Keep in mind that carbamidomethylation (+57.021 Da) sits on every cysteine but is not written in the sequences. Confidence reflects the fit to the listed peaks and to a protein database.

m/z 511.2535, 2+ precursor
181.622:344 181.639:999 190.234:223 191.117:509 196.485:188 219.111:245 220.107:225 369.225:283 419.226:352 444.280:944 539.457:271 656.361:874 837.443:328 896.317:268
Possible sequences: {"AFM(ox)PDPSIK": "80%"}
Measured neutral mass: 1020.492 Da
Interpreted peaks:
y(4)	444.280
y(6)	656.361
a(2)	191.117
b(2)	219.111

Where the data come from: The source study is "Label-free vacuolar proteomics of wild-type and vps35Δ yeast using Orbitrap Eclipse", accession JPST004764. Origin (species): Saccharomyces cerevisiae. Sample details: strain: BY4741; material: isolated vacuoles; genotype: wild type; time: stationary phase. Protein digestion was performed with trypsin. The instrument was Orbitrap Eclipse, and the fragmentation method was HCD.